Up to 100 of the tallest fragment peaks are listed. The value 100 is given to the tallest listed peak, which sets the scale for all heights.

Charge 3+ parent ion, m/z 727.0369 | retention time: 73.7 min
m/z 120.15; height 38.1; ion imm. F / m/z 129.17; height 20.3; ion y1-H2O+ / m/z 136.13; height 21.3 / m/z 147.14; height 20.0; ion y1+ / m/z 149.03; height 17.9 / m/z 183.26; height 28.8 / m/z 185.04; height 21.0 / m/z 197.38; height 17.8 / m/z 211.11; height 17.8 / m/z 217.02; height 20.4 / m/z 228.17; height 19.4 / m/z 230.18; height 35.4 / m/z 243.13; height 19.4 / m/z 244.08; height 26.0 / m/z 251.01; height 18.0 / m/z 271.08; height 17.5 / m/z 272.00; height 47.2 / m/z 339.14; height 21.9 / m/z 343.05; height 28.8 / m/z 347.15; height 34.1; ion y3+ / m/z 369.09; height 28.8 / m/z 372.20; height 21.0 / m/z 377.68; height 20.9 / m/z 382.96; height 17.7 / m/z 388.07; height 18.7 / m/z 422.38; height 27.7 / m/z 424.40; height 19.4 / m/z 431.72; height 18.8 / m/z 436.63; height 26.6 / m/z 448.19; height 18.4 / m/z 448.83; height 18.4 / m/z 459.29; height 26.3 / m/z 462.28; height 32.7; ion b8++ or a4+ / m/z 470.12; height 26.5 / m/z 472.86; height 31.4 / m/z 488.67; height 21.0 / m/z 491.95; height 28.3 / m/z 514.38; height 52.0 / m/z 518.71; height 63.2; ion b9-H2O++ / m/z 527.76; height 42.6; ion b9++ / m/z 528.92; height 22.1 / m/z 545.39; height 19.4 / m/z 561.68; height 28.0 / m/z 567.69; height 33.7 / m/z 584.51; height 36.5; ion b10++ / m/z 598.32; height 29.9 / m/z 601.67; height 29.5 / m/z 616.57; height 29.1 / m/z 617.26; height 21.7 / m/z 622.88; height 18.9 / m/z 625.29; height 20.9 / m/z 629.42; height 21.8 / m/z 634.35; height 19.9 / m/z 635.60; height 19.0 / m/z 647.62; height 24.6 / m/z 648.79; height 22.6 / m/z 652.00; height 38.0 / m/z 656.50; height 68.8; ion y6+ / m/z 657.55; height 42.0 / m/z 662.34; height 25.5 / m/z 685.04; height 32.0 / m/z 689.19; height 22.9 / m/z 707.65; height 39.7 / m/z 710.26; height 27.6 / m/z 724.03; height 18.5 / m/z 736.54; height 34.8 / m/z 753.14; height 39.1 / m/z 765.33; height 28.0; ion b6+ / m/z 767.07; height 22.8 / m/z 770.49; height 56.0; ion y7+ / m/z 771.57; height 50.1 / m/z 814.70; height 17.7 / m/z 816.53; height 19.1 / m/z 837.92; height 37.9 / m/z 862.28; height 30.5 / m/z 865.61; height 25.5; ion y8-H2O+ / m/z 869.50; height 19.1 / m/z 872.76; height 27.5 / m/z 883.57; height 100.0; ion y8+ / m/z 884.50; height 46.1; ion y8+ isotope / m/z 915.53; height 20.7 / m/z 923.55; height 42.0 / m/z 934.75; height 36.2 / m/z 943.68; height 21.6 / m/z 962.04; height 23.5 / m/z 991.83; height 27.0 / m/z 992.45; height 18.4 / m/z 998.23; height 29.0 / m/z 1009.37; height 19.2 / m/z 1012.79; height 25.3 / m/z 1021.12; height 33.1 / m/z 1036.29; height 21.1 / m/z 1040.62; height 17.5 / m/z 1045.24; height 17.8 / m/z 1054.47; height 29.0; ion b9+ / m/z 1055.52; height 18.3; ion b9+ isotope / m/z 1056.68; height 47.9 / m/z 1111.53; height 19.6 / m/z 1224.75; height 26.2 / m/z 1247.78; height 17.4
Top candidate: AFRDC[Carbamidomethyl]DGTMLEINPLVVTK, 99%
Elemental formula: C94H155N25O30S2
Calculated monoisotopic mass: 2178.0813 Da
Intensity explained: 23%
Protein: Succinate--CoA ligase [ADP-forming] subunit beta (mtkA, A0A1S1P402)
Order taken from the database: A1-D6, G7-M9, P14-V16, V17-T18

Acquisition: Taxon: Methylorubrum extorquens PA1. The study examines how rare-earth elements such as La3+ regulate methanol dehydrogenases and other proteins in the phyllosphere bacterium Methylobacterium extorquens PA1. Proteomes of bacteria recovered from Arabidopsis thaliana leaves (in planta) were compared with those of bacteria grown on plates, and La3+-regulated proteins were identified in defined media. Recorded for this sample: strain: PA1; material: bacterial cells. Protease used: trypsin. Instrument: Orbitrap Fusion; fragmentation: HCD. Expect fragment mass errors of up to 0.5 m/z.